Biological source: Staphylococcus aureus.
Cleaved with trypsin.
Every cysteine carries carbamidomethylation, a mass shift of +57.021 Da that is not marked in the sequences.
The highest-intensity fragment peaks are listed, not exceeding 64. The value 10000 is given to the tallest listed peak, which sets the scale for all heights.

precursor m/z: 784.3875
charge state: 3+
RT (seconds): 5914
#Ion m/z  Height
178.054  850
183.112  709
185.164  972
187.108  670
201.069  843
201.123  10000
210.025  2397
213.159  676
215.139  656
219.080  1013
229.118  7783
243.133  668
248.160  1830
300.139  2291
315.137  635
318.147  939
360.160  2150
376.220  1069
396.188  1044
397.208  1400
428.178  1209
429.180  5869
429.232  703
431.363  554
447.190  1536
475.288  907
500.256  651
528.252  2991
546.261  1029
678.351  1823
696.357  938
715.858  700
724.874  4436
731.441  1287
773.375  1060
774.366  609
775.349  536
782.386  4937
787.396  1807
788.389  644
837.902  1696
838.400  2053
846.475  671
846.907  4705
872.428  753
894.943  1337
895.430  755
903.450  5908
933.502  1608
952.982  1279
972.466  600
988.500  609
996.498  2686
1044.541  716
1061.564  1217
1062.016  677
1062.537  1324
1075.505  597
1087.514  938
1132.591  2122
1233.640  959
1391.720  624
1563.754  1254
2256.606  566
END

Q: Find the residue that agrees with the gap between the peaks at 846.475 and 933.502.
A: Gap of 87.027 observed, consistent with residue mass 87.032 for serine (S).

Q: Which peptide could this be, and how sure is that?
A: DIMSVIEN[+0.9840]GGTTAQSDKQVQTK - 99%

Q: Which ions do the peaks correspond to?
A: y2+ = 248.160 | y3+ = 376.220 | y4+ = 475.288 | y6+ = 731.441 | y7+ = 846.475 | y8+ = 933.502 | y9+ = 1061.564 | y10+ = 1132.591 | y11+ = 1233.640 | y13+ = 1391.720 | y13++ = 696.357 | y14++ = 724.874 | y15+ = 1563.754 | y15++ = 782.386 | y16++ = 846.907 | y17++ = 903.450 | y18++ = 952.982 | y19++ = 996.498 | y20++ = 1062.016 | b2+ = 229.118 | b3+ = 360.160 | b4+ = 447.190 | b5+ = 546.261 | b7+ = 788.389 | y9-NH3+ = 1044.541 | y14-H2O++ = 715.858 | y15-H2O++ = 773.375 | y16-H2O++ = 837.902 | y16-NH3++ = 838.400 | y17-NH3++ = 894.943 | b4-H2O+ = 429.180 | b5-H2O+ = 528.252 | a2+ = 201.123 | internal VI-CO = 185.164 | internal SV = 187.108 | internal MS-H2O = 201.069 | internal VI = 213.159 | internal IE-CO = 215.139 | internal MS = 219.080 | internal IE = 243.133 | internal MSV-H2O = 300.139 | internal MSV = 318.147 | internal SVIE = 429.232

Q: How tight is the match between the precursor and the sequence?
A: Using the theoretical m/z of 784.3847, one obtains an error of +3.6 ppm.

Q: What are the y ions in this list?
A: y2, y3, y4, y6, y7, y8, y9, y10, y11, y13, y14, y15, y16, y17, y18, y19 and y20.

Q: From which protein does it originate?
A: Dihydrolipoamide acetyltransferase component of pyruvate dehydrogenase complex (G0004_04340, A0A6B3J0N4), residues 155 to 176 (shared; other genes: 6).